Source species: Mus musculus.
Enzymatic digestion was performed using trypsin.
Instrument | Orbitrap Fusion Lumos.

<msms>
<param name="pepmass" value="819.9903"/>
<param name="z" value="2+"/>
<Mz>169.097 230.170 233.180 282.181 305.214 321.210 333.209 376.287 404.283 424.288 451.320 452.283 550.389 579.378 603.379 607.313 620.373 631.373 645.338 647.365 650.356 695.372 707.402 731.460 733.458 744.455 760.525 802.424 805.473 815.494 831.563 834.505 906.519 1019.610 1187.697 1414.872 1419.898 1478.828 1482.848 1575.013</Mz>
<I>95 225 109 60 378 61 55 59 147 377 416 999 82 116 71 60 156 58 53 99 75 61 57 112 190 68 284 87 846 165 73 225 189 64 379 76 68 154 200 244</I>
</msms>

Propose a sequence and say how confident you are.
[TMTpro]-FPALTPEQK[TMTpro]
Estimated probability: 0.99

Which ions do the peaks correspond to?
int(PA) 169.097, int(PAL) 282.181, whole tag 305.214, a1 424.288, y1 451.320, b1 452.283, y2 579.378, b3 620.373, b4 733.458, y4 805.473, b5 834.505, y5 906.519, y6 1019.610, y8 1187.697

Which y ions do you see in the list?
y1, y2, y4, y5, y6 and y8.

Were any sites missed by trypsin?
No missed cleavages.

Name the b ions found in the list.
b1, b3, b4 and b5.

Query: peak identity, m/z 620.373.
m/z: 620.373 | Ion: b3 | Description: the first 3 residues (FPA), charge 1+